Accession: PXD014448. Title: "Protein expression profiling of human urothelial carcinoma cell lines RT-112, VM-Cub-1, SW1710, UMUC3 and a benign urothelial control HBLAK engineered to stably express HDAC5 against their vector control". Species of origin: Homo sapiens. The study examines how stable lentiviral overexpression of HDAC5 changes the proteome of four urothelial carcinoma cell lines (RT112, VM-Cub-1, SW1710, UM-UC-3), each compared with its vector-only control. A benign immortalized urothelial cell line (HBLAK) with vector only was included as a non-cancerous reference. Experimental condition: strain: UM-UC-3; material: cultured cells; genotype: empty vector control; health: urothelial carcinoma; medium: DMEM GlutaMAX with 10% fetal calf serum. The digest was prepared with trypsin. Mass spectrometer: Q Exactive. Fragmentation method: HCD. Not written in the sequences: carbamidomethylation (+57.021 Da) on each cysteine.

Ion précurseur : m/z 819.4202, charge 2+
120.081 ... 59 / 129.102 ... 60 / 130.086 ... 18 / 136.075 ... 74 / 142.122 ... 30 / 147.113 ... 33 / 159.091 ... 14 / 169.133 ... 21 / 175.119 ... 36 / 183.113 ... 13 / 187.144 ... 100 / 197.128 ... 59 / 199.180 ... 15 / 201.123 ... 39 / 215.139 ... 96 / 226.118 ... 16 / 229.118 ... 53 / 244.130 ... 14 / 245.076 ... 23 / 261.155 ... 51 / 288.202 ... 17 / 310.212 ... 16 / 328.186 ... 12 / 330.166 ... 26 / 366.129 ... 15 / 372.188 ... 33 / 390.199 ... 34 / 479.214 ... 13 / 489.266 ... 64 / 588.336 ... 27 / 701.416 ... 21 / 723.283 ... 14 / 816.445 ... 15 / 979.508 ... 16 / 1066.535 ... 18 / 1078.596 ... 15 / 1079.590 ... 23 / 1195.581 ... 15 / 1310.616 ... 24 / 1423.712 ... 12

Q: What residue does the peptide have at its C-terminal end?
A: K = lysine.

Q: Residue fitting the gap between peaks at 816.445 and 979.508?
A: The spacing of 163.063 matches tyrosine (Y), whose residue mass is 163.063.

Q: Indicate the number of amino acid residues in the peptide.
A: 14 residues.

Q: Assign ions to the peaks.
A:
y1-H2O 129.102
y1-NH3 130.086
Y immonium 136.075
y1 147.113
a2 187.144
b2-H2O 197.128
internal LD-CO 201.123
b2 215.139
internal LD 229.118
y2-NH3 244.130
internal DE 245.076
y2 261.155
b3-H2O 310.212
internal DLV 328.186
internal TLD 330.166
internal SYD 366.129
y3-H2O 372.188
y3 390.199
internal SYDL 479.214
y4 489.266
y5 588.336
y6 701.416
y7 816.445
y8 979.508
y9 1066.535
y10 1195.581
y11 1310.616

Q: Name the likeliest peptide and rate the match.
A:
- LTLDESYDLVVENK, 0.99

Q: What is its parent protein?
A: SEC23-interacting protein (SEC23IP, Q9Y6Y8), residues 631 to 644.

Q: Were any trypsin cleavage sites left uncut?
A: No.